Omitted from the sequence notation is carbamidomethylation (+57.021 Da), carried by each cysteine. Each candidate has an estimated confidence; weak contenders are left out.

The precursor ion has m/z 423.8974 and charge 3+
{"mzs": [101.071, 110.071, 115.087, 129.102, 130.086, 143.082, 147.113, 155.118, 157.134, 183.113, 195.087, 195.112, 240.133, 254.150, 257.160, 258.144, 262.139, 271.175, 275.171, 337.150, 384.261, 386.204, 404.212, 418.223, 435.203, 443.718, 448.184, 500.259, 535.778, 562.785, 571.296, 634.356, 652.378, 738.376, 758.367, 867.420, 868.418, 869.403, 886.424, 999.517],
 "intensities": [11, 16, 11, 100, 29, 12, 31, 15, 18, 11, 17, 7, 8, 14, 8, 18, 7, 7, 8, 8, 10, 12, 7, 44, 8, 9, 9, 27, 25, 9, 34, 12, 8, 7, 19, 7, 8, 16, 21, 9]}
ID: KAALQD[Dehydrated]EKEQK
Reliability: 0.65
Alternatives: KAALQDE[Dehydrated]KEQK - 0.25
Species: Mus musculus
Neutral mass: 1268.670 Da
Annotated peaks under the best match: 101.071 is Q immonium; 115.087 is internal AA-CO; 129.102 is y1-H2O; 130.086 is y1-NH3; 143.082 is internal AA; 147.113 is y1; 183.113 is b2-NH3; 254.150 is b3-NH3; 257.160 is y2-H2O; 258.144 is y2-NH3; 271.175 is b3; 275.171 is y2; 384.261 is b4; 386.204 is y3-H2O; 404.212 is y3; 418.223 is precursor-NH3^3+; 435.203 is y7-NH3^2+; 443.718 is y7^2+; 500.259 is y8^2+; 535.778 is y9^2+; 562.785 is y10-NH3^2+; 571.296 is y10^2+; 738.376 is b7; 758.367 is y6; 868.418 is y7-H2O; 869.403 is y7-NH3; 886.424 is y7; 999.517 is y8

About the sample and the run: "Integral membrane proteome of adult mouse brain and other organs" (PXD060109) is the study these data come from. Sample species: Mus musculus. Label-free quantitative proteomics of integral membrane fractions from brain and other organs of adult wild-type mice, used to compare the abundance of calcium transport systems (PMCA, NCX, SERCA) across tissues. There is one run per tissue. For digestion, trypsin was used.